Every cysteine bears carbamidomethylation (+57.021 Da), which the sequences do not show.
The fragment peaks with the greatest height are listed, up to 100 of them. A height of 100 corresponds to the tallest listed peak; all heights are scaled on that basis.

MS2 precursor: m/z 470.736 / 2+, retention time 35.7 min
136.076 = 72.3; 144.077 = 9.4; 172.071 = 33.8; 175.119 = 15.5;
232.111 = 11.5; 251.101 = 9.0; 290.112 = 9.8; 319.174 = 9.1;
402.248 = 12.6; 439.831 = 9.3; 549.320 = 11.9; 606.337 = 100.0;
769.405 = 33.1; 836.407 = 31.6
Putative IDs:
1) NGYGFLNR (about even)
2) NGYGFINR (about even)
Assigned peaks, assuming the first:
- 136.076: imm Y
- 144.077: a2+
- 172.071: b2+
- 175.119: y1+
- 402.248: y3+
- 549.320: y4+
- 606.337: y5+
- 769.405: y6+

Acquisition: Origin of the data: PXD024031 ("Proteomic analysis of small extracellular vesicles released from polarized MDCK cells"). The analysed material came from Canis lupus familiaris. The sample: strain: MDCK; material: small extracellular vesicles (100,000 g pellet) from conditioned medium; medium: culture medium without fetal bovine serum. Cleaved with trypsin. Instrument = Q Exactive.